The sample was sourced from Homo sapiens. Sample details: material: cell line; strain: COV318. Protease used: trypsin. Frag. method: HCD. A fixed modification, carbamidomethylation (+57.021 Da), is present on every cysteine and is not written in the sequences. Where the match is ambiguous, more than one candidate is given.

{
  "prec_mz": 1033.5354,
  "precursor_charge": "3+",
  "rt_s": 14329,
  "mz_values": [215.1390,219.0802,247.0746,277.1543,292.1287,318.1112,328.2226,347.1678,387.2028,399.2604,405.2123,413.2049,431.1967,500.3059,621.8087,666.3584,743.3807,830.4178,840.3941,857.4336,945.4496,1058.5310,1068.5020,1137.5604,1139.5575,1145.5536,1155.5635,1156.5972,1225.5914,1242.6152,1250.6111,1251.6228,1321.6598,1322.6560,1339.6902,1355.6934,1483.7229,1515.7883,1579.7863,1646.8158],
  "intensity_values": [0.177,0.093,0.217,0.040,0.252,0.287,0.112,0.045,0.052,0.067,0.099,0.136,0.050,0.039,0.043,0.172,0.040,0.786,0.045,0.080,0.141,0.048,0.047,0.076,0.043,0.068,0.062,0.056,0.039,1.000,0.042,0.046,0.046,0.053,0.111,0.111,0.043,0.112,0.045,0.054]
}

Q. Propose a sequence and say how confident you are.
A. TLLATGGENPNSLAIYQLPSLDPLCLGDR
Match probability: 99%

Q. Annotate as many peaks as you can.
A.
m/z 215.1390: b2
m/z 277.1543: int IY
m/z 292.1287: int YQ
m/z 328.2226: b3
m/z 347.1678: y3
m/z 387.2028: int LCL
m/z 399.2604: b4
m/z 405.2123: int IYQ
m/z 413.2049: int PSLD
m/z 500.3059: b5
m/z 621.8087: y11^2
m/z 743.3807: b8
m/z 830.4178: y7
m/z 857.4336: b9
m/z 945.4496: y8
m/z 1058.5310: y9
m/z 1137.5604: b12-18
m/z 1145.5536: y10
m/z 1155.5635: b12
m/z 1225.5914: y11-17
m/z 1242.6152: y11
m/z 1251.6228: b13-17
m/z 1321.6598: b14-18
m/z 1322.6560: b14-17
m/z 1339.6902: b14
m/z 1355.6934: y12
m/z 1646.8158: y14

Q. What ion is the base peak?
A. m/z 1242.6152, ion y11, the last 11 residues (PSLDPLCLGDR), charge 1+.

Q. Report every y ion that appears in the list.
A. y3, y7, y8, y9, y10, y11, y12 and y14.

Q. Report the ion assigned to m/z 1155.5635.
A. Ion b12 is the peak at m/z 1155.5635: the first 12 residues (TLLATGGENPNS), charge 1+.